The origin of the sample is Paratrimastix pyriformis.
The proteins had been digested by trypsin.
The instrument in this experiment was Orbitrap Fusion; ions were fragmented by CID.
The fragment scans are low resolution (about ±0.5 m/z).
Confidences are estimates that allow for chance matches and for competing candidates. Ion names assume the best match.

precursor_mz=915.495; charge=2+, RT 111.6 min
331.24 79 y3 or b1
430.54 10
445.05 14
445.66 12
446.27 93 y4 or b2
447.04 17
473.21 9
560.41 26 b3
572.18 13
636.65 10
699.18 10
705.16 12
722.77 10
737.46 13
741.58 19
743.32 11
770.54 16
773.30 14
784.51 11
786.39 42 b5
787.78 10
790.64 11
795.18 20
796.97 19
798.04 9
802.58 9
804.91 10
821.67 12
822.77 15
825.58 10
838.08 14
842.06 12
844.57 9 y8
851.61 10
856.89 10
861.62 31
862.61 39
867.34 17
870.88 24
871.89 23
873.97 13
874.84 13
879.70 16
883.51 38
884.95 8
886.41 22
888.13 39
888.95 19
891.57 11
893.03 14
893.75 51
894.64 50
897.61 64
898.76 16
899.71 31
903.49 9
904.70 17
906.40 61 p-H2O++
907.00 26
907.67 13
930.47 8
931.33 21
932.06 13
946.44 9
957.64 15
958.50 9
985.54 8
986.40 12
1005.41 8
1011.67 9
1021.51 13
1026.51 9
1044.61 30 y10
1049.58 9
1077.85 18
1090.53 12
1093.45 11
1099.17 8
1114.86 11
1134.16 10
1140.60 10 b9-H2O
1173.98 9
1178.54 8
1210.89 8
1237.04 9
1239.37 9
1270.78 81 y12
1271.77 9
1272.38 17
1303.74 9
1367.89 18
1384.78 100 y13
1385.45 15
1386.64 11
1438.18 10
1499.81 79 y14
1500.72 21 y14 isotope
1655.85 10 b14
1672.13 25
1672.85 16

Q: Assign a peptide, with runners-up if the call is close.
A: [TMT6plex]-TDNPEISATLIDVGR - 99%

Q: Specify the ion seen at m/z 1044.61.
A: It is y10 at m/z 1044.61: the last 10 residues (ISATLIDVGR), charge 1+.

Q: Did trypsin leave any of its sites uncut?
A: There are none.

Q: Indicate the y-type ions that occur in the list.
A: y8, y10, y12, y13 and y14.

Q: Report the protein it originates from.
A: DNA double-strand break repair Rad50 ATPase (PAPYR_5885, A0ABQ8UKV2), residues 5079 to 5093.